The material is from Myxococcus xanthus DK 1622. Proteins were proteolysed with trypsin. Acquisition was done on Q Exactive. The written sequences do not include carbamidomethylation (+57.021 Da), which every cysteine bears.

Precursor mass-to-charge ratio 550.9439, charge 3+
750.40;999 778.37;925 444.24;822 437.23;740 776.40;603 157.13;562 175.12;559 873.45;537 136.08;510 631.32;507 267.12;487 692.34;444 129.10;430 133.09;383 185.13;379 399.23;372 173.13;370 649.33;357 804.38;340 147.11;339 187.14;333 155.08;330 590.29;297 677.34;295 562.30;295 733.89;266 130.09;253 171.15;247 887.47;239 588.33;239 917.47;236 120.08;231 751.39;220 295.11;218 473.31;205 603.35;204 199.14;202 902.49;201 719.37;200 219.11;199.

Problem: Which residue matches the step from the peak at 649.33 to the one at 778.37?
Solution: Peak-to-peak difference 129.04; matches glutamate (E), residue mass 129.04.

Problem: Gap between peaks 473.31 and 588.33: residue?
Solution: The interval measures 115.02 and matches aspartate (D), residue mass 115.03.

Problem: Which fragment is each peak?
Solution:
* 147.11 = y(1) +K
* 473.31 = y(4) +VNI
* 588.33 = y(5) +D
* 719.37 = y(6) +M
* 776.40 = y(7) +G
* 873.45 = y(8) +P
* 437.23 = y(8)(2+)
* 399.23 = b(3) +RLE
* 562.30 = b(4) +Y
* 649.33 = b(5) +S
* 778.37 = b(6) +E
* 129.10 = y(1)-18
* 130.09 = y(1)-17
* 631.32 = b(5)-18
* 136.08 = imm Y

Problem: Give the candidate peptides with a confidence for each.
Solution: RLEYSEPGMDVNIK
Estimated confidence: very high
Other possibilities: nothing close

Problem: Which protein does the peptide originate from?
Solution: Uncharacterized protein (MXAN_2502, Q1D9F2), residues 263 to 276.

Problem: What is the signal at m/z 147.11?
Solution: m/z 147.11: y(1), the last residue (K), charge 1+.

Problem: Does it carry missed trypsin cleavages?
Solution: Cleavage was missed after R1, for a total of 1.

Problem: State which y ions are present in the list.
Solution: y1, y4, y5, y6, y7 and y8.